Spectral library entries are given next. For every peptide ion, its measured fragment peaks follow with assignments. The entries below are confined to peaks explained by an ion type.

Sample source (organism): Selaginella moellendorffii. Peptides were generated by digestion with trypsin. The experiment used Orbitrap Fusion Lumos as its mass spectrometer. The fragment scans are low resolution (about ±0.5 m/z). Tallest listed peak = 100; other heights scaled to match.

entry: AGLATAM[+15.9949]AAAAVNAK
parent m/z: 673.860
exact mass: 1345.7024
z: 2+
"mass","intensity %","Annotation"
"664.64","100","precursor-H2O++"
"573.51","26","y(6)"
"1034.86","25","y(11)"
"1015.73","20","b(12)"
"862.68","16","y(9)"
"916.63","14","b(11)"
"502.35","14","y(5)"
"845.64","12","b(10)"
"827.63","12","b(10)-H2O"
"431.36","11","y(4)"
"933.75","11","y(10)"
"715.63","10","y(8)"
"774.50","10","b(9)"
//
Reliability: very strong, 99%

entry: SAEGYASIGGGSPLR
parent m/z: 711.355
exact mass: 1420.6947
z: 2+
"mass","intensity %","Annotation"
"702.67","100","precursor-H2O++"
"643.47","55","y(7)"
"914.70","33","y(10)"
"843.59","27","y(9)"
"632.42","16","y(13)++"
"586.42","16","y(6)"
"529.49","15","y(5)"
"756.62","15","y(8)"
"915.65","15","y(10) isotope"
"779.64","14","b(8)"
"472.36","14","y(4)"
"1037.73","14","b(12)"
"1019.53","11","b(12)-H2O"
//
Reliability: very strong, 98%